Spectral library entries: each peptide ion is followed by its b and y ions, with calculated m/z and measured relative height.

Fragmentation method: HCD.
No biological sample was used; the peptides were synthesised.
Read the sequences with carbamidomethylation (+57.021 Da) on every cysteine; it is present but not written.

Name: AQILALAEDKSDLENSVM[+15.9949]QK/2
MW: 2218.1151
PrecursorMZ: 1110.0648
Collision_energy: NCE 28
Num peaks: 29
147.113 42 y(1)
200.103 676 b(2)
275.171 229 y(2)
313.187 814 b(3)
422.207 579 y(3)
426.271 380 b(4)
497.308 999 b(5)
521.275 94 y(4)
608.307 190 y(5)
610.392 404 b(6)
681.429 221 b(7)
722.350 365 y(6)
810.472 227 b(8)
851.393 210 y(7)
897.433 322 y(16)^2
925.499 99 b(9)
953.975 201 y(17)^2
964.477 373 y(8)
1010.517 198 y(18)^2
1079.504 217 y(9)
1140.626 109 b(11)
1166.536 361 y(10)
1255.653 220 b(12)
1294.631 235 y(11)
1368.737 86 b(13)
1409.658 254 y(12)
1497.780 67 b(14)
1538.700 218 y(13)
1609.737 268 y(14)

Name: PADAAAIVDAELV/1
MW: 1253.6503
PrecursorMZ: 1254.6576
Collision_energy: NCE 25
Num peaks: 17
169.097 6 b(2)
284.124 127 b(3)
355.161 147 b(4)
426.198 242 b(5)
497.235 914 b(6)
546.277 6 y(5)
610.320 999 b(7)
645.345 21 y(6)
709.388 648 b(8)
758.429 40 y(7)
824.415 466 b(9)
829.467 25 y(8)
895.452 348 b(10)
900.504 7 y(9)
971.541 6 y(10)
1024.495 896 b(11)
1137.579 524 b(12)

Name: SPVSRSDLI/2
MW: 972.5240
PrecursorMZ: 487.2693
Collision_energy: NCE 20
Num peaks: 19
132.102 467 y(1)
185.092 318 b(2)
245.186 143 y(2)
284.160 226 b(3)
360.213 14 y(3)
365.180 206 b(7)^2
371.193 43 b(4)
395.227 193 y(7)^2
421.722 999 b(8)^2
443.753 771 y(8)^2
447.245 29 y(4)
527.294 62 b(5)
603.346 79 y(5)
614.326 47 b(6)
690.378 610 y(6)
729.353 301 b(7)
789.446 568 y(7)
842.437 795 b(8)
886.499 23 y(8)

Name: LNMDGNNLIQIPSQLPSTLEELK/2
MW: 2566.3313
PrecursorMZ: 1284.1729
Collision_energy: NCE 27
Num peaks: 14
759.309 57 b(7)
872.393 76 b(8)
916.499 302 y(8)
985.477 89 b(9)
1029.583 95 y(9)
1113.536 110 b(10)
1226.620 233 b(11)
1244.673 38 y(11)
1323.673 43 b(12)
1341.726 999 y(12)
1454.810 199 y(13)
1582.869 121 y(14)
1651.847 35 b(15)
1695.953 94 y(15)

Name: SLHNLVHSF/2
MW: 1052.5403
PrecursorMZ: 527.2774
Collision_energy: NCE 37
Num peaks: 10
166.086 999 y(1)
201.123 267 b(2)
253.118 143 y(2)
338.182 73 b(3)
390.177 93 y(3)
427.219 95 y(7)^2
452.225 88 b(4)
565.309 129 b(5)
602.330 53 y(5)
664.378 68 b(6)

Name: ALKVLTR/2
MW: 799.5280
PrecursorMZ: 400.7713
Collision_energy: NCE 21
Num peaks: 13
175.119 37 y(1)
185.128 167 b(2)
276.167 55 y(2)
308.711 999 y(5)^2
313.223 61 b(3)
365.253 238 y(6)^2
389.251 348 y(3)
412.292 158 b(4)
488.319 737 y(4)
525.376 25 b(5)
616.414 592 y(5)
626.424 15 b(6)
729.498 12 y(6)

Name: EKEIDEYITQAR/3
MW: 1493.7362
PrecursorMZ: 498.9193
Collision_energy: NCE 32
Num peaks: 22
175.119 61 y(1)
187.611 3 y(3)^2
238.135 35 y(4)^2
246.156 69 y(2)
258.145 23 b(2)
294.677 16 y(5)^2
372.674 3 b(6)^2
374.215 148 y(3)
376.208 4 y(6)^2
387.187 21 b(3)
454.206 2 b(7)^2
475.262 999 y(4)
500.271 19 b(4)
561.272 4 b(9)^2
588.346 358 y(5)
615.298 34 b(5)
619.307 2 y(10)^2
744.341 68 b(6)
751.410 67 y(6)
907.404 81 b(7)
995.479 3 y(8)
1020.488 4 b(8)